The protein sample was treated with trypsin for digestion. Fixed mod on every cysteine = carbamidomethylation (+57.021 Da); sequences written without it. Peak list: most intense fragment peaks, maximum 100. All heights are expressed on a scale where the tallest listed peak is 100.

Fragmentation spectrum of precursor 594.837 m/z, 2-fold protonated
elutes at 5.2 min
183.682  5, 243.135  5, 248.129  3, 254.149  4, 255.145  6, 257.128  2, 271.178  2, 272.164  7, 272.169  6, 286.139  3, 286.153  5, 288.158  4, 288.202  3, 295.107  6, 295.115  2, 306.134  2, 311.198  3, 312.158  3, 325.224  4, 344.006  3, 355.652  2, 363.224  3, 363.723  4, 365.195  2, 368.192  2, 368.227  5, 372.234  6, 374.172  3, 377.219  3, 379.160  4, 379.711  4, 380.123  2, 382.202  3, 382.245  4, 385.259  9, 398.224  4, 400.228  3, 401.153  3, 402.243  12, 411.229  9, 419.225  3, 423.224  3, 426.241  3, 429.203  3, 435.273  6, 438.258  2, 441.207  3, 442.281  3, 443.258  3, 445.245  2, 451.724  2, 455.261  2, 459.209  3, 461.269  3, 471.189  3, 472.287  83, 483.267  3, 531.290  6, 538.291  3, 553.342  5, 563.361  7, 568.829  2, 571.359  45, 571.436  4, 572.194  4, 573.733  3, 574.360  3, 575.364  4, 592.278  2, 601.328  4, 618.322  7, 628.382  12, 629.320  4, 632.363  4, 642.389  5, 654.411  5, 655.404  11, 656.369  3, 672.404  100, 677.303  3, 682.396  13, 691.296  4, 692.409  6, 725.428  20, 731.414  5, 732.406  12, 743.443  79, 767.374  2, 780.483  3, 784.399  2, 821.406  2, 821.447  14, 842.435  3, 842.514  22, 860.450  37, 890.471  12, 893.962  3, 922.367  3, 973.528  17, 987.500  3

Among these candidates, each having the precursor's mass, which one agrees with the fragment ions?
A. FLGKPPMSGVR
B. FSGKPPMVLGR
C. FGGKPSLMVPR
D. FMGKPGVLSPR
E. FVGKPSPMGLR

Answer: D
Match counts for b and y ions: 1 for A, 0 for B, 2 for C, 6 for D and 2 for E.

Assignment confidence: probable
Labelled peaks: 254.149 (PGV internal), 255.145 (y2-17), 272.169 (y2), 363.224 (y7(2+)), 382.245 (KPGV internal), 455.261 (y4-17), 472.287 (y4), 553.342 (y5-18), 571.359 (y5), 628.382 (y6), 725.428 (y7)